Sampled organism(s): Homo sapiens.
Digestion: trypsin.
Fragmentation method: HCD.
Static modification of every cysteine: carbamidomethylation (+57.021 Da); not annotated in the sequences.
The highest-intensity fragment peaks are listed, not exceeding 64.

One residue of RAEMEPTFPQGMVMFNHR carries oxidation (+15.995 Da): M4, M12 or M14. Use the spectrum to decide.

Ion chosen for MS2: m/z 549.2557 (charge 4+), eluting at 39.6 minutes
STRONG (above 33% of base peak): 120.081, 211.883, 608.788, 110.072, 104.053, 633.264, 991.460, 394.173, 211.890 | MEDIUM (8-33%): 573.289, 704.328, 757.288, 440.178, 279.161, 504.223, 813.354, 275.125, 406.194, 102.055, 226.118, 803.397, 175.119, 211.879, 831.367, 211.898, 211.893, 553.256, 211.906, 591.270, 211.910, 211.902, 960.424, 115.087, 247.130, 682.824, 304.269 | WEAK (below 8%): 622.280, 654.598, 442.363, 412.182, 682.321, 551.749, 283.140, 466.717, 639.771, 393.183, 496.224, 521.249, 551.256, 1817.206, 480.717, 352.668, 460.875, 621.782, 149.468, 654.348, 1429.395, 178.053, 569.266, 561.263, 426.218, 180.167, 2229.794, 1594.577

The ion evidence from y10++ at 608.788, b5 at 633.264 and y8 at 991.460 matches a modified M4 and not a modification on M12. M4 accounts for y10++ at 608.788, b5 at 633.264 and y8 at 991.460, which M14 cannot do. The site of modification is M4; the peptide is RAEM(+15.99)EPTFPQGMVMFNHR.

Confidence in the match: 99%
Annotation:
| m/z | ion |
|---|---|
| 120.08 | immonium F |
| 608.79 | y10++ |
| 110.07 | immonium H |
| 104.05 | immonium M |
| 633.26 | b5 |
| 991.46 | y8 |
| 573.29 | y4 |
| 704.33 | y5 |
| 504.22 | b4 |
| 813.35 | b7-H2O |
| 406.19 | y10+++ |
| 102.06 | immonium E |
| 226.12 | int PQ |
| 803.40 | y6 |
| 175.12 | y1 |
| 831.37 | b7 |
| 960.42 | b8-H2O |
| 682.82 | y11++ isotope |
| 622.28 | b11-H2O++ isotope |
| 682.32 | y11++ |
| 551.75 | y9-NH3++ |
| 283.14 | int PQG |
| 521.25 | y13+++ |
| 480.72 | b8-H2O++ |
| 352.67 | y5++ |
| 621.78 | b11-H2O++ |
| 569.27 | b5-CH4SO |
| 426.22 | y3 |